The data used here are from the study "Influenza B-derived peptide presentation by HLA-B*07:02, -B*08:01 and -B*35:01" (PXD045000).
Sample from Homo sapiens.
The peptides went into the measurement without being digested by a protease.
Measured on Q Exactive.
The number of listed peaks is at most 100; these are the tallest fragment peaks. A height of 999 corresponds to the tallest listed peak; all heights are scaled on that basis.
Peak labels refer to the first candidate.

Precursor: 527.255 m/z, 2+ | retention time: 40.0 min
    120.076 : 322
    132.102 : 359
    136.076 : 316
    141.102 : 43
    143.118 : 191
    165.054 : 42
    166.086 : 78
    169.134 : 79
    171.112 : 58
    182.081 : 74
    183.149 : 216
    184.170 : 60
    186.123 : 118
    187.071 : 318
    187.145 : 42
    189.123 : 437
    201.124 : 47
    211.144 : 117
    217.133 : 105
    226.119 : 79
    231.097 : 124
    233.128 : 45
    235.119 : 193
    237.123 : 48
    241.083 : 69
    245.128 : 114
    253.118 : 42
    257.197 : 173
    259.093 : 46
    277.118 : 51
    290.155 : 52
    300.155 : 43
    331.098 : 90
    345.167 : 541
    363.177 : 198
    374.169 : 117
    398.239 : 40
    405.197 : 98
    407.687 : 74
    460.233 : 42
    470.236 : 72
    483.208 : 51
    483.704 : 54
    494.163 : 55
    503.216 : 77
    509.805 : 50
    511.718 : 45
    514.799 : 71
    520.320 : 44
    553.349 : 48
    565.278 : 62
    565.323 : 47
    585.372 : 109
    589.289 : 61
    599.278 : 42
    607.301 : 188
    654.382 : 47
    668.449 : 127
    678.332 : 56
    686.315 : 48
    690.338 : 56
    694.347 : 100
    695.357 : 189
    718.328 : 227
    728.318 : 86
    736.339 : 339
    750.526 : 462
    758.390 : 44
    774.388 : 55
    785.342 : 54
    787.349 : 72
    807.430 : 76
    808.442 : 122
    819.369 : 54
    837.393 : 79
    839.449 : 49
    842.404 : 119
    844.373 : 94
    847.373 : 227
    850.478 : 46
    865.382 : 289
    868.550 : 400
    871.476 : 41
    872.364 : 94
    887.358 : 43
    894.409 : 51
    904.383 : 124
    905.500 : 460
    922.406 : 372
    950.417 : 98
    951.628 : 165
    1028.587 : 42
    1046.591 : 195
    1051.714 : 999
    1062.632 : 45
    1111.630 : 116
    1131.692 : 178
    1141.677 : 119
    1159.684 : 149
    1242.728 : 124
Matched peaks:
* 132.102 = y1
* 189.123 = y2
* 235.119 = b2
* 363.177 = b3
* 460.233 = b4
* 607.301 = b5
* 736.339 = b6
* 865.382 = b7
* 922.406 = b8
* 171.112 = y2-H2O
* 300.155 = y3-H2O
* 345.167 = b3-H2O
* 589.289 = b5-H2O
* 718.328 = b6-H2O
* 847.373 = b7-H2O
* 837.393 = a7
* 894.409 = a8
* 374.169 = PFE internal
* 470.236 = PQPF internal
* 503.216 = PFEE internal
* 599.278 = PQPFE internal
Top candidate: HPQPFEEGL
Confidence in the match: 99%
Chemical formula: C48H68N12O15
Calculated mass: 1052.4927 Da
Intensity explained: 30%
Cleavages seen: 7 of 8